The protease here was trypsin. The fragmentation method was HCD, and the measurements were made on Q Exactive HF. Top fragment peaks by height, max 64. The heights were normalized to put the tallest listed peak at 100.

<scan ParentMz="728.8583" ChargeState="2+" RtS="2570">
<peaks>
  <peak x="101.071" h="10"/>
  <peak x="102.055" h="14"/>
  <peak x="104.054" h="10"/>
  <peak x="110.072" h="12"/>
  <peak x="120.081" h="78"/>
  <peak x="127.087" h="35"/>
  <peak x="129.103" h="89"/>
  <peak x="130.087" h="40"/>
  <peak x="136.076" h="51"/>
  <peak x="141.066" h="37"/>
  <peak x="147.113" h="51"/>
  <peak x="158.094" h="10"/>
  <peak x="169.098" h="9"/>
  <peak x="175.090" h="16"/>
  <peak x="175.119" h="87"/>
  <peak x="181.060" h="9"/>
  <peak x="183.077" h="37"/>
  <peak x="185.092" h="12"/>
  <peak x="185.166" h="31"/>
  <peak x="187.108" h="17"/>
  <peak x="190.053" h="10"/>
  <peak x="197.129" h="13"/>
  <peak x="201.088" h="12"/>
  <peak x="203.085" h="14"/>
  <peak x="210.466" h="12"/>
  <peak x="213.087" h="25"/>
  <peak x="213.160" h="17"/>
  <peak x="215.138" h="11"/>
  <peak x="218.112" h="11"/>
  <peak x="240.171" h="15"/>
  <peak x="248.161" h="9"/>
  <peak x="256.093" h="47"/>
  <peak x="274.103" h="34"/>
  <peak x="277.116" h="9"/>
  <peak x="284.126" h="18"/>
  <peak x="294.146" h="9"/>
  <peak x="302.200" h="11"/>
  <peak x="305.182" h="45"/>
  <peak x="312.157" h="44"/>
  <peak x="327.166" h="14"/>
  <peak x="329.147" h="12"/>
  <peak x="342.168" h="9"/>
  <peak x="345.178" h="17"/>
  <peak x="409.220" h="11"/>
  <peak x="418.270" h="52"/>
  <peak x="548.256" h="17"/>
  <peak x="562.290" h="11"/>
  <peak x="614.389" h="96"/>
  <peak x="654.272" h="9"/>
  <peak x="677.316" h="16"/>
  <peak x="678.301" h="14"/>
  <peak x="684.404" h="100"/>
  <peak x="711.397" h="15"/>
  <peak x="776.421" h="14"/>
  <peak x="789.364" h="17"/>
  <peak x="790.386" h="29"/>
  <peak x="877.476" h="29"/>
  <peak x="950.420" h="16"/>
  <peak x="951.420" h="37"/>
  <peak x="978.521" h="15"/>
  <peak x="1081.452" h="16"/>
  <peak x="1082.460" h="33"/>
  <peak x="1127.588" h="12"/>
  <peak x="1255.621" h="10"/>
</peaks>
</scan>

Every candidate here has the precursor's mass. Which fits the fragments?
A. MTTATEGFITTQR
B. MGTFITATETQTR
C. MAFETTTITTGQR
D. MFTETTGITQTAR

Choice C (MAFETTTITTGQR). Looking at matched b and y ions, we get 2 for A, 1 for B, 6 for C and 1 for D.

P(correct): 0.99
Assigned peaks:
101.071,imm. Q
102.055,imm. E
104.054,imm. M
120.081,imm. F
158.094,y1-NH3
175.090,a2
175.119,y1
203.085,b2
562.290,y5
776.421,y7
877.476,y8
978.521,y9